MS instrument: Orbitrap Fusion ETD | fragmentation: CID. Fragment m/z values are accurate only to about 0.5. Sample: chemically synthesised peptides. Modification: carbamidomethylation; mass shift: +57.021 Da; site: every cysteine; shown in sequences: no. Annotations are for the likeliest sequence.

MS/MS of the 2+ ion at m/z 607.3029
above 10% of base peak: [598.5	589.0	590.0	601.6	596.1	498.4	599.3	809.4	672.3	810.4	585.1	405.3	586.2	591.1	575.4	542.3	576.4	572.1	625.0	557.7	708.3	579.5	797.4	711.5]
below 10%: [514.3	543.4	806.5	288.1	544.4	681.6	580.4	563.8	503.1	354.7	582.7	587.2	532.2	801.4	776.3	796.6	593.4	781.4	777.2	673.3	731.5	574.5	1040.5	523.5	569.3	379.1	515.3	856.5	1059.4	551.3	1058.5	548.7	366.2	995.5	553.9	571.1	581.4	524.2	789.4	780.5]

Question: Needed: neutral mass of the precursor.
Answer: Result 1212.591 Da; calc: (m/z − 1.00728) × 2.

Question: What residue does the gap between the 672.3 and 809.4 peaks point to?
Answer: Here the gap is 137.1, a match for histidine (H) with its residue mass of 137.1.

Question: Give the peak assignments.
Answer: b3-H2O (288.1) | b4 or y7 2+ (405.3) | y9 2+ (498.4) | a5 (514.3) | b5 (542.3) | prec-H2O 2+ (598.5) | y6 (672.3) | y6 M+1 (673.3) | y7 (809.4) | y7 M+1 (810.4) | b8 (856.5) | y9 (995.5) | b10-H2O (1040.5) | b10 (1058.5)

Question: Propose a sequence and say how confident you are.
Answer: AFSVHSNLTTH
Posterior probability: 99%

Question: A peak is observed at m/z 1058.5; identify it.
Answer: It is b10 at m/z 1058.5: the first 10 residues (AFSVHSNLTT), charge 1+.

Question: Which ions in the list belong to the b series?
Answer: b5, b8 and b10.